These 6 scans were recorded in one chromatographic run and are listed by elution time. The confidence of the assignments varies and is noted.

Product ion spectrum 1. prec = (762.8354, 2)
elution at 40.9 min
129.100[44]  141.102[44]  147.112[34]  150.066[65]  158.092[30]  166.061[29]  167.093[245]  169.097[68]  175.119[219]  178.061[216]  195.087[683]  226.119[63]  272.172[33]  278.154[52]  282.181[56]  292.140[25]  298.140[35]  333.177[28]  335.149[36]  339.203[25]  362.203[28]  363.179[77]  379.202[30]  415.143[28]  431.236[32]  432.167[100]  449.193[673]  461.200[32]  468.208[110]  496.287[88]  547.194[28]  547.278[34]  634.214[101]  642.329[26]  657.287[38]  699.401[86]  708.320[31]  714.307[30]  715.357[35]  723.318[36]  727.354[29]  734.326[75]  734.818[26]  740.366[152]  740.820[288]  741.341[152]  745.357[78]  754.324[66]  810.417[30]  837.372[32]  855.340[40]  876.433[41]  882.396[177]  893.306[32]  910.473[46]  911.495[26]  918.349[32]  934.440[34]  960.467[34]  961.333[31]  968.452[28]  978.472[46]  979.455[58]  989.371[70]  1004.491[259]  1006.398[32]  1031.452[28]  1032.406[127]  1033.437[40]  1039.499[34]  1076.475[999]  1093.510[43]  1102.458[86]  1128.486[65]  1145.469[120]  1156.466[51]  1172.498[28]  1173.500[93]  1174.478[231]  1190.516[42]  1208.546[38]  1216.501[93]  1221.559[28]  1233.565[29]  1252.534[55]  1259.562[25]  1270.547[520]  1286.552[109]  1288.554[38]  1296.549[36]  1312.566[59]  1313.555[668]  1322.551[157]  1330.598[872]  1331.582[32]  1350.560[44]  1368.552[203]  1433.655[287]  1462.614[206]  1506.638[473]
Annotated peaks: 175.119: y1 | 335.149: y2 | 449.193: y3 | 1330.598: y12 | 734.326: y13^2+ | 195.087: b2 | 292.140: b3 | 363.179: b4 | 1076.475: b11 | 1190.516: b12 | 1350.560: b13 | 158.092: y1-NH3 | 432.167: y3-NH3 | 961.333: y8-NH3 | 1145.469: y10-NH3 | 1216.501: y11-NH3 | 1312.566: y12-H2O | 1313.555: y12-NH3 | 657.287: y12-NH3^2+ | 1172.498: b12-H2O | 1173.500: b12-NH3 | 167.093: a2 | 1322.551: a13 | 754.324: parent-NH3^2+ | 141.102: int. PA-CO | 169.097: int. PA | 282.181: int. PAL
Candidate sequences:
#1 GHPALATAYGDNC(cam)R + a sodium ion in place of a proton (+21.982 Da) (site open) (0.90)
Precursor neutral mass: 1523.656 Da

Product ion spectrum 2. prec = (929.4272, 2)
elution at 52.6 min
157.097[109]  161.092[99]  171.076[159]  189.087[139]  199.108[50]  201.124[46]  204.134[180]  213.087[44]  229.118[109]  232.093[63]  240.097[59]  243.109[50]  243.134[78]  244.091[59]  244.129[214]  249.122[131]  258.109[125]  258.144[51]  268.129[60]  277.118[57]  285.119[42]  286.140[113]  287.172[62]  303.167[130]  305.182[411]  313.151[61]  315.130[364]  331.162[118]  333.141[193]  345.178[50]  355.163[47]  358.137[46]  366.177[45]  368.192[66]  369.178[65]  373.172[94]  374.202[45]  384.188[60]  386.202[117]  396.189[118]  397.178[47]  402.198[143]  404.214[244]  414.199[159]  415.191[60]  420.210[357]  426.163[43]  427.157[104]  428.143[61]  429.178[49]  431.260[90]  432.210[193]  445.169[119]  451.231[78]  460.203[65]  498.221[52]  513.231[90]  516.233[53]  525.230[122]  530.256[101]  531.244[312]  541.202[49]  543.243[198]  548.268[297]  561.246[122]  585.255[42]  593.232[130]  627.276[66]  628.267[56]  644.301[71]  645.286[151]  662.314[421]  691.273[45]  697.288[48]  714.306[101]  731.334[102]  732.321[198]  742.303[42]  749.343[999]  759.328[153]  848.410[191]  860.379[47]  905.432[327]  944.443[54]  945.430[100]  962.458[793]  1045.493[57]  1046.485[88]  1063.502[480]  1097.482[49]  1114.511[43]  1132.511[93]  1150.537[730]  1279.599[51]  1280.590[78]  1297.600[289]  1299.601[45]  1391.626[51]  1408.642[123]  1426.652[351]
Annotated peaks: 204.134: y2 | 305.182: y3 | 420.210: y4 | 548.268: y5 | 662.314: y6 | 749.343: y7 | 848.410: y8 | 905.432: y9 | 962.458: y10 | 1063.502: y11 | 1150.537: y12 | 1297.600: y13 | 1426.652: y14 | 189.087: b2 | 333.141: b4 | 432.210: b5 | 561.246: b6 | 287.172: y3-H2O | 402.198: y4-H2O | 530.256: y5-H2O | 531.244: y5-NH3 | 644.301: y6-H2O | 645.286: y6-NH3 | 731.334: y7-H2O | 732.321: y7-NH3 | 944.443: y10-H2O | 945.430: y10-NH3 | 1045.493: y11-H2O | 1046.485: y11-NH3 | 1279.599: y13-H2O | 1408.642: y14-H2O | 171.076: b2-H2O | 258.109: b3-H2O | 315.130: b4-H2O | 414.199: b5-H2O | 543.243: b6-H2O | 161.092: a2 | 404.214: a5 | 157.097: int. GV | 201.124: int. VE-CO | 229.118: int. VE | 232.093: int. SSG | 243.109: int. NQ | 244.091: int. QD | 244.129: int. SGV | 249.122: int. EF-CO | 268.129: int. GVE-H2O | 277.118: int. EF | 286.140: int. GVE | 331.162: int. SSGV | 358.137: int. NQD | 373.172: int. SGVE | 445.169: int. SNQD
Candidate sequences:
#1 TSSGVEFSTGGVSNQDTGK (0.75)
Precursor neutral mass: 1856.840 Da

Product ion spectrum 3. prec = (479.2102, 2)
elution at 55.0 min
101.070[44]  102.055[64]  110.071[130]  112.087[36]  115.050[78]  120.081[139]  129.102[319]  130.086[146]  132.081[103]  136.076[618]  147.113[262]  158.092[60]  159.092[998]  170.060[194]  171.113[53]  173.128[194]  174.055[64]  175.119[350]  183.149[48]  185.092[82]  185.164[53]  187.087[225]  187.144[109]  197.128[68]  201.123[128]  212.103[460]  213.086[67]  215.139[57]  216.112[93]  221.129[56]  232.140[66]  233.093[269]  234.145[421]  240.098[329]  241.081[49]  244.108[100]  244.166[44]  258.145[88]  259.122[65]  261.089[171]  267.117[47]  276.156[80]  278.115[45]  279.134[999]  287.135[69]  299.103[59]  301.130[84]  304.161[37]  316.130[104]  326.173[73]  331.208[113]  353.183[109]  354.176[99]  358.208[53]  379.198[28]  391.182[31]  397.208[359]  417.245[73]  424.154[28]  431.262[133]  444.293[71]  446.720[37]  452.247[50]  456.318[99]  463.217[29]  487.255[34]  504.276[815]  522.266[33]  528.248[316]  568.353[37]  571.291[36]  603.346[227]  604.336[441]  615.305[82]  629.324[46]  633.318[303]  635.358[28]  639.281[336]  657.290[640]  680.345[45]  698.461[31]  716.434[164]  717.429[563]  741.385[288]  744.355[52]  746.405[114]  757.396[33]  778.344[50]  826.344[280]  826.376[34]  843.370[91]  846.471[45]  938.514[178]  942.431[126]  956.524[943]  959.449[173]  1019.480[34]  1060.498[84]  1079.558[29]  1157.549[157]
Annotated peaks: 147.113: y1 | 234.145: y2 | 397.208: y3 | 528.248: y4 | 657.290: y5 | 843.370: y6 | 115.050: b2 | 301.130: b3 | 129.102: y1-H2O | 130.086: y1-NH3 | 379.198: y3-H2O | 639.281: y5-H2O | 826.344: y6-NH3 | 424.154: int. EMY | 102.055: immonium E | 136.076: immonium Y | 159.092: immonium W
Candidate sequences:
#1 GGWEMYSK (0.99)
Precursor mass error: -0.4 ppm
Precursor neutral mass: 956.406 Da

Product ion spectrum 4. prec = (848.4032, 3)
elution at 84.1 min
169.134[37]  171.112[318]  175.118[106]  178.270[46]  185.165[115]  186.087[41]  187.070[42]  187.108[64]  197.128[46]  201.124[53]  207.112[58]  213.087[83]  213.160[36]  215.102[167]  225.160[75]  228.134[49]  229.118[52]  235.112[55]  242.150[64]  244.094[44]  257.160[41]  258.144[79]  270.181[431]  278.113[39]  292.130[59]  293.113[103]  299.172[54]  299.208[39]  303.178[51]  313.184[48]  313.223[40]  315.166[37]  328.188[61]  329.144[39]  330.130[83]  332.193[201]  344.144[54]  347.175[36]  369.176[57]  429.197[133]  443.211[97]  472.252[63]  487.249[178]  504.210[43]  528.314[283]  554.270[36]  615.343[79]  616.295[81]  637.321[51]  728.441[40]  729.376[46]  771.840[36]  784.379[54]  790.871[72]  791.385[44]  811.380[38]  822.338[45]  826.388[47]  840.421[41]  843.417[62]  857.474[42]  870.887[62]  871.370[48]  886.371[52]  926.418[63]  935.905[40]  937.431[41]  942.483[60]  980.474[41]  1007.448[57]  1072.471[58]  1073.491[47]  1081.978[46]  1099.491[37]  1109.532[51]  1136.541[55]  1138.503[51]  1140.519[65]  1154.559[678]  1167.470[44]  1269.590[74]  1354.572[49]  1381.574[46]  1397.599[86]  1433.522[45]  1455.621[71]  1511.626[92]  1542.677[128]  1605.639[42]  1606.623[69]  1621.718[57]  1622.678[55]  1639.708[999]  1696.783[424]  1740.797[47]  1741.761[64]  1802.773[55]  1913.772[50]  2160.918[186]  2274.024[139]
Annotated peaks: 332.193: y3 | 528.314: y5 | 615.343: y6 | 728.441: y7 | 1140.519: y10 | 1269.590: y11 | 1455.621: y13 | 1542.677: y14 | 771.840: y14^2+ | 1639.708: y15 | 1740.797: y16 | 870.887: y16^2+ | 2160.918: y20 | 2274.024: y21 | 171.112: b2 | 270.181: b3 | 257.160: y2-H2O | 258.144: y2-NH3 | 315.166: y3-NH3 | 299.172: y6-H2O^2+ | 1381.574: y12-NH3 | 1621.718: y15-H2O | 1622.678: y15-NH3 | 926.418: y17-H2O^2+ | 1072.471: y20-NH3^2+ | 242.150: int. IGA | 292.130: int. GAY
Candidate sequences:
#1 GLVIGAYETPSGEEC(cam)TELSPVGQK, carrying a sodium ion in place of a proton (+21.982 Da) at an undetermined site (0.90)
Precursor neutral mass: 2542.188 Da

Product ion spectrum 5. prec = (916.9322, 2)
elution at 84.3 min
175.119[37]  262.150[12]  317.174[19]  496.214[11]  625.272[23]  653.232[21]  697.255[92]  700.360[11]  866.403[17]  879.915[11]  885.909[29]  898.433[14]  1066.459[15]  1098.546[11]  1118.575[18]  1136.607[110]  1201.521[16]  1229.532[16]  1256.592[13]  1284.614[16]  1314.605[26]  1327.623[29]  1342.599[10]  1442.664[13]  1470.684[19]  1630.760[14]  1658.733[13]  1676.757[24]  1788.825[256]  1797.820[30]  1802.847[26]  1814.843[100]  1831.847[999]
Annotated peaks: 175.119: y1 | 262.150: y2 | 1136.607: y9 | 866.403: y15^2+ | 697.255: b7 | 1066.459: b10 | 1229.532: b11 | 1342.599: b12 | 1470.684: b13 | 1658.733: b15 | 1118.575: y9-H2O | 1256.592: y10-NH3 | 1327.623: y11-NH3 | 1201.521: a11 | 1314.605: a12 | 1442.664: a13
Candidate sequences:
#1 TSGGWADQLQYLQTSR with a sodium ion in place of a proton (+21.982 Da); the site is not settled (0.90)
Precursor neutral mass: 1831.850 Da

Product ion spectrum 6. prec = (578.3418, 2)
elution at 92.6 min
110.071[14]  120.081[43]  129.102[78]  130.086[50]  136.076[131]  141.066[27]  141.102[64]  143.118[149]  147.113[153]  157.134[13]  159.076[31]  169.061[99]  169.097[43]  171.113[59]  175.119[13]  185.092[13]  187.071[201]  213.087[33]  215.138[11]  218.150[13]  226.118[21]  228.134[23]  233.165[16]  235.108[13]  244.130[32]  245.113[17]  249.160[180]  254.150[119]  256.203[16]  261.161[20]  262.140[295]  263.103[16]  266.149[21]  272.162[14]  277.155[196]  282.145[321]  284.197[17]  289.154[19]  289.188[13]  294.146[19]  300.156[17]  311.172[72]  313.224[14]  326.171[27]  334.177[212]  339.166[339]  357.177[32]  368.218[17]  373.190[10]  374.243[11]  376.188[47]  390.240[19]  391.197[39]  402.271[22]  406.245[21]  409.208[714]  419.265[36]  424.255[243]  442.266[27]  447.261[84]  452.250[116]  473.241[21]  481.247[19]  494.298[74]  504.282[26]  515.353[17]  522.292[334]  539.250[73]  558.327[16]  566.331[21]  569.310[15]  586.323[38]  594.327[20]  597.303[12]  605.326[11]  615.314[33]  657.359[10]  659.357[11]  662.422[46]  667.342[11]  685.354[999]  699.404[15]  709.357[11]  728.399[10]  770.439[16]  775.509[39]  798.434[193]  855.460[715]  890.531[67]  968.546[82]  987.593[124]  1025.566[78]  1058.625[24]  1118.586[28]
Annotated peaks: 147.113: y1 | 218.150: y2 | 289.188: y3 | 402.271: y4 | 515.353: y5 | 662.422: y6 | 775.509: y7 | 890.531: y8 | 987.593: y9 | 494.298: y9^2+ | 1058.625: y10 | 169.097: b2 | 266.149: b3 | 129.102: y1-H2O | 130.086: y1-NH3 | 272.162: y3-NH3 | 141.102: a2 | 120.081: immonium F
Candidate sequences:
#1 PAPDIFLLAAK (0.90)
Precursor mass error: -0.8 ppm
Precursor neutral mass: 1154.669 Da

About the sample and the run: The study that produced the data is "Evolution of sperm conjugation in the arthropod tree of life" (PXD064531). The sample: organism: Cuerna striata; material: spermatostyles (pooled from several males); extract: SDS-PAGE gel slice, in-gel tryptic digest; fraction: gel slice 4. The peptides come from proteins digested with trypsin. Run on Orbitrap Fusion Lumos.